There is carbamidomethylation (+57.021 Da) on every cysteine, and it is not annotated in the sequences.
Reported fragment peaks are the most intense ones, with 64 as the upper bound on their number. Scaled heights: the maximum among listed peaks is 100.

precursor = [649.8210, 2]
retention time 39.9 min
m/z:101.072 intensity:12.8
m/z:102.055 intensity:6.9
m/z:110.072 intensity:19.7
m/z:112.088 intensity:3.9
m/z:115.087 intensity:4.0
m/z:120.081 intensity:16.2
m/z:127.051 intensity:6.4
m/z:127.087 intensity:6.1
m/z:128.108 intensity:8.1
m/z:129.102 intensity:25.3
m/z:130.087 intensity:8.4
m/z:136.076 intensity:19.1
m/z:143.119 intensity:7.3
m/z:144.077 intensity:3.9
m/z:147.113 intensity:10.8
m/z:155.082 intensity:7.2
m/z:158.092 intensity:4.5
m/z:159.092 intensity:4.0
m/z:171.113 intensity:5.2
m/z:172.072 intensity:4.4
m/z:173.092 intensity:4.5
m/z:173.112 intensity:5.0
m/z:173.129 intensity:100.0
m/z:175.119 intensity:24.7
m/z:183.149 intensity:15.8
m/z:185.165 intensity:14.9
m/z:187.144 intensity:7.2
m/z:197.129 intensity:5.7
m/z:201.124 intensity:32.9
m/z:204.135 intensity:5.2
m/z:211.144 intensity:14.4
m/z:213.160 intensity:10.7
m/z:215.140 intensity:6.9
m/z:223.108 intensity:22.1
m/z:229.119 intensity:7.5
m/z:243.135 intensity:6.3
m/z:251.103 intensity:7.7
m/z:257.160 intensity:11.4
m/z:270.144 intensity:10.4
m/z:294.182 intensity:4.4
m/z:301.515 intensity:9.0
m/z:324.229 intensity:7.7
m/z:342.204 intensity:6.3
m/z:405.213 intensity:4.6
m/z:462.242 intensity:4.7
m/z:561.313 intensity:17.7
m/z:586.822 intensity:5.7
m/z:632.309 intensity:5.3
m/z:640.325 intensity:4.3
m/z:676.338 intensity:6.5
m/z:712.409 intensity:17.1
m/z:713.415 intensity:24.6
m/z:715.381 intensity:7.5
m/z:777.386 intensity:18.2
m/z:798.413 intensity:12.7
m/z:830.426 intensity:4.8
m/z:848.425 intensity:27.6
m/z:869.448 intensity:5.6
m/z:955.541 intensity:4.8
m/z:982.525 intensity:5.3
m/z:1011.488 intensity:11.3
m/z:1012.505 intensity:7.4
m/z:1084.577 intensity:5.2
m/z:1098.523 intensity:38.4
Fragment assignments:
- imm. R-NH3, 112.088
- imm. Y, 136.076
- internal AT-H2O, 155.082
- y1-NH3, 158.092
- imm. W, 159.092
- internal AT, 173.092
- a2, 173.129
- y1, 175.119
- b2, 201.124
- internal SY-CO, 223.108
- internal SY, 251.103
- b3-H2O, 270.144
- y3, 462.242
- y4, 561.313
- y5, 676.338
- y6, 777.386
- y7-H2O, 830.426
- y7, 848.425
- y8, 1011.488
- y9, 1098.523
Top hit: TVSYATDVTWR
P(correct): 0.90
Lower-ranked matches: none
Modified residues: none | Chemical formula: C58H87N15O19 | Calculated monoisotopic mass: 1297.6303 Da | Bonds covered: 8 of 10 | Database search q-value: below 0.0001 | Neutral mass: 1297.627 Da

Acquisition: Biological source: Streptomyces peucetius subsp. caesius. Digestion protease: trypsin. Run on Q Exactive HF, fragmented with HCD.